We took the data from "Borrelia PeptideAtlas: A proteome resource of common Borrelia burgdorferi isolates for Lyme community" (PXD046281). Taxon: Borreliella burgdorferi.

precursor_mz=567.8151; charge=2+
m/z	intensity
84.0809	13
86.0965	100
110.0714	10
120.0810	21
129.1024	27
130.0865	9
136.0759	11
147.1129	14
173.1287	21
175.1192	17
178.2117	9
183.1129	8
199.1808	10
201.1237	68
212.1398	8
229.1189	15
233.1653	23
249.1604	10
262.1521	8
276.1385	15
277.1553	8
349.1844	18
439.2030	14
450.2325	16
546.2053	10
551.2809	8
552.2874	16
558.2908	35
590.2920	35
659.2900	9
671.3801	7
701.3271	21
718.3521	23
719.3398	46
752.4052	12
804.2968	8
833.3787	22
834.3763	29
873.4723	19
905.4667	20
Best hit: KYM(ox)LLAHSR
Reliability: fairly confident, 90%
Molecular formula: C50H83N15O13S; Theoretical neutral mass: 1133.6015 Da; Cleavages seen: 4 of 8
Fragment matches: y1 (175.1192), y2 (262.1521), b3 (439.2030), b4 (552.2874), b7 (873.4723), Imm-K-NH3 (84.0809), Imm-L/I (86.0965), Imm-H (110.0714), Imm-Y (136.0759)